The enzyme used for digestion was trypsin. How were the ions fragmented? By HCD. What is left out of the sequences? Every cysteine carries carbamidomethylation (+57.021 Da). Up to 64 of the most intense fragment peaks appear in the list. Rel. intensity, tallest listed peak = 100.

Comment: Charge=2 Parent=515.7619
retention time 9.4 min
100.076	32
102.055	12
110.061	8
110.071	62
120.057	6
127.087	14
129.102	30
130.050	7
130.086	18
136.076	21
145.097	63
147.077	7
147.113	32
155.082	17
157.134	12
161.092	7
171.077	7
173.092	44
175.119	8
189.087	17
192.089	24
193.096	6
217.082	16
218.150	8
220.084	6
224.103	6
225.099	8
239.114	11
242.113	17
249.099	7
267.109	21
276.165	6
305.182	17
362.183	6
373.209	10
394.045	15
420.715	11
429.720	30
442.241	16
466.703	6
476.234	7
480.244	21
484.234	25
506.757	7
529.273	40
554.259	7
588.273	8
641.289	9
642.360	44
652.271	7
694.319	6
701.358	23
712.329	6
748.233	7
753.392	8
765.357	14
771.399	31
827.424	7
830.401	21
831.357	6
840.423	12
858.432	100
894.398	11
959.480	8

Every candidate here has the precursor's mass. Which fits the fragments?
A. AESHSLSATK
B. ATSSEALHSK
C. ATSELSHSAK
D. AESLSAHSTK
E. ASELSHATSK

C, namely ATSELSHSAK. Ion matches (b and y): 4 for A, 7 for B, 12 for C, 3 for D and 3 for E.

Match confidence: 99%
Ions assigned:
- y8, 858.432
- a2, 145.097
- H immonium, 110.071
- b2, 173.092
- y6, 642.360
- y5, 529.273
- y1, 147.113
- y7, 771.399
- y1-H2O, 129.102
- y8++, 429.720
- y9++, 480.244
- y1-NH3, 130.086
- y3, 305.182
- b3-H2O, 242.113
- b2-H2O, 155.082
- int TS, 189.087
- y4, 442.241
- int SE, 217.082
- E immonium, 102.055
- y8-H2O, 840.423
- y8-H2O++, 420.715
- y9, 959.480
- y2, 218.150
- int SH, 225.099
- y7-H2O, 753.392
- int TS-CO, 161.092
- precursor-H2O++, 506.757
- int TS-H2O, 171.077